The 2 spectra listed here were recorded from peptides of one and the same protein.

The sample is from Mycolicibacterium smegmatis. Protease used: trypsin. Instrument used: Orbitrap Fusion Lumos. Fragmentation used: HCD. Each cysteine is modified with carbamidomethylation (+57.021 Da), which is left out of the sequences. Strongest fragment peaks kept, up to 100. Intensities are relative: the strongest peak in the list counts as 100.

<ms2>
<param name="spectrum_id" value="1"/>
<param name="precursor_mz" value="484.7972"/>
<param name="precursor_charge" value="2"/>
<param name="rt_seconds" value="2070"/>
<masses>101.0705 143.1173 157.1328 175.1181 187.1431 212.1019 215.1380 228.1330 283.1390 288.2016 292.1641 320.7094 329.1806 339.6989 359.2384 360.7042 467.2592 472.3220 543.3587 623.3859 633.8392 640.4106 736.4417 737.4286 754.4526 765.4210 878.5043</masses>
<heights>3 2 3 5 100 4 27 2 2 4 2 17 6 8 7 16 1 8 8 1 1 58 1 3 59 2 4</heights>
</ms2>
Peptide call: TINPALALR
Match confidence: near certain
Fragment matches: 187.1431 = a2, 754.4526 = y7, 640.4106 = y6, 215.1380 = b2, 320.7094 = y6²⁺, 472.3220 = y4, 543.3587 = y5, 359.2384 = y3, 329.1806 = b3, 175.1181 = y1, 212.1019 = int(NP), 288.2016 = y2, 737.4286 = y7-NH3, 283.1390 = int(NPA), 228.1330 = int(IN), 623.3859 = y6-NH3

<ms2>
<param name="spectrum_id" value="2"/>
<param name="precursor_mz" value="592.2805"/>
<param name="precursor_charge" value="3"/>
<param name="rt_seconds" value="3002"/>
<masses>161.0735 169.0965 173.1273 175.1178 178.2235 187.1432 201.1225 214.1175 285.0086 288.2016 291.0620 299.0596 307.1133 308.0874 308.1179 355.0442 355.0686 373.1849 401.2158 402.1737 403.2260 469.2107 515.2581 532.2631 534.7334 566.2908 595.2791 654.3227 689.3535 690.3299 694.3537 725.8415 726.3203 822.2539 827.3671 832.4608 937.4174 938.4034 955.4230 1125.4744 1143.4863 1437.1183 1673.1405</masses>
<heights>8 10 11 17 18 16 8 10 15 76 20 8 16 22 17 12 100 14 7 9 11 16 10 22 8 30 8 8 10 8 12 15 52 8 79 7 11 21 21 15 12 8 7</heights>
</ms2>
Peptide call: VNGFTIGMQTCYDLR
Match confidence: near certain
Fragment matches: 827.3671 = y6, 288.2016 = y2, 726.3203 = y5, 566.2908 = y4, 938.4034 = y7-NH3, 955.4230 = y7, 175.1178 = y1, 469.2107 = y7-H2O²⁺, 1125.4744 = y9-H2O, 1143.4863 = y9, 937.4174 = y7-H2O, 403.2260 = y3, 214.1175 = b2, 689.3535 = b7, 534.7334 = y8-H2O²⁺

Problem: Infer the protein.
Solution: Nitrilase/cyanide hydratase and apolipoprotein N-acyltransferase (MSMEG_3347, A0QXL6).

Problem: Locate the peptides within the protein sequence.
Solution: VNGFTIGMQTCYDLR (140-154), TINPALALR (249-257).

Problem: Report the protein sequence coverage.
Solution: Out of 265 residues, 24; that is 9%.